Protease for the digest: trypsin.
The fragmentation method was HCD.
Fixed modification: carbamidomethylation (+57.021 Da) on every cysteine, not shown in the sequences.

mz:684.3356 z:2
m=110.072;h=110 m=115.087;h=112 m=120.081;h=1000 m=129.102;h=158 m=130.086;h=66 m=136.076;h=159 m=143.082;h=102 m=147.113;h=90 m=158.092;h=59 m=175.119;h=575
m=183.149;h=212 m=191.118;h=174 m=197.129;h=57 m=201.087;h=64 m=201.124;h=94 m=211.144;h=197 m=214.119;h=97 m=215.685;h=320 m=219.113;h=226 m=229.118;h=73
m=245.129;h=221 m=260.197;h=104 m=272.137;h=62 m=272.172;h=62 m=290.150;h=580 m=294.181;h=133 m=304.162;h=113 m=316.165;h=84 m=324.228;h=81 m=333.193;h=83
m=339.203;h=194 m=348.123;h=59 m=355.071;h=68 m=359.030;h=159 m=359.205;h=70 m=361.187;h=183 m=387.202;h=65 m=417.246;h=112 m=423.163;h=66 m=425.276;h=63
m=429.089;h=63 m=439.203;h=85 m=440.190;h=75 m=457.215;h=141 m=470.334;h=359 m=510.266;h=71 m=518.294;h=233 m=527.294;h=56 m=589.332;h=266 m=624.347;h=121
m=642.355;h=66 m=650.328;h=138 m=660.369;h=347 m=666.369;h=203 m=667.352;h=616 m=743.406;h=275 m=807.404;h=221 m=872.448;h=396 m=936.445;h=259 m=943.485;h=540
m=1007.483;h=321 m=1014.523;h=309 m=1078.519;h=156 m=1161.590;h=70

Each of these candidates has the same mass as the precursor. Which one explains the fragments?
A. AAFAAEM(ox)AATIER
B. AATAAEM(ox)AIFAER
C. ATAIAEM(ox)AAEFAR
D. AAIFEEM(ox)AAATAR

A
Ion matches (b and y): 13 for A, 3 for B, 1 for C and 2 for D.

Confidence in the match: high, 99%
Interpreted peaks: 120.081 immonium F, 290.150 b(3), 175.119 y(1), 943.485 y(9)-CH4SO, 872.448 y(8)-CH4SO, 660.369 y(6), 1007.483 y(9), 1014.523 y(10)-CH4SO, 743.406 y(7)-CH4SO, 589.332 y(5), 936.445 y(8), 518.294 y(4), 219.113 AF internal, 807.404 y(7), 361.187 b(4), 191.118 AF-CO internal, 1078.519 y(10), 304.162 y(2), 115.087 a(2), 417.246 y(3), 143.082 b(2), 333.193 a(4), 1161.590 y(11)-CH4SO, 642.355 y(6)-H2O, 201.087 AE internal, 272.137 b(3)-H2O, 348.123 AEM(ox) internal, 158.092 y(1)-NH3